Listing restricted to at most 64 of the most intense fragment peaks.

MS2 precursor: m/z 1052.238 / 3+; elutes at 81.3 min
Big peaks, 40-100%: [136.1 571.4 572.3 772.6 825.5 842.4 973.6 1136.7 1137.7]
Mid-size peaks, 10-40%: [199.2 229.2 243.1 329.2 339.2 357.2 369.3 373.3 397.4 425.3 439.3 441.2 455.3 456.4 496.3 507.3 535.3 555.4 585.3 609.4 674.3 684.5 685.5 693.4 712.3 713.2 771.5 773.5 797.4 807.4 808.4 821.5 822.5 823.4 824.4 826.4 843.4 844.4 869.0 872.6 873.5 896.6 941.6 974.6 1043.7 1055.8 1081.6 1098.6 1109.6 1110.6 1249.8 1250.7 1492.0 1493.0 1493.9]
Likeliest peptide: GTVNDQNLPAVVELNVGGQLYTTSLPTLLK, 90%
Modifications: none; Elemental formula: C140H232N36O46; Calculated monoisotopic mass: 3153.6921 Da; Explained intensity: 43%; Backbone bonds with an ion: 11 of 29; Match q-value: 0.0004; Protein match: BTB domain-containing protein (A0A913YLY9); Location: 8-37; Protein's organism: Exaiptasia diaphana; Residues the ladder does not order: G1-L8, P9-V11, V12-V16, G17-Q19, P26-T27, L28-K30
Fragment assignments:
mz,ion
136.1,imm. Y
373.3,y3
456.4,y4-H2O
571.4,y5
572.3,y5 M+1
684.5,y6
712.3,b7-NH3
771.5,y7
823.4,b16-H2O++
842.4,b8
843.4,b8 M+1
872.6,y8
973.6,y9
974.6,y9 M+1
1109.6,b11
1136.7,y10
1137.7,y10 M+1
1249.8,y11
1250.7,y11 M+1
1492.0,y14
1493.0,y14 M+1

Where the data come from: Species sampled: Exaiptasia diaphana. The sample: material: host tissue fraction (symbionts removed). Enzyme: trypsin. Data were collected with HCD fragmentation on Orbitrap Fusion Lumos. Fragments were measured at unit resolution, so match them within 0.5 m/z.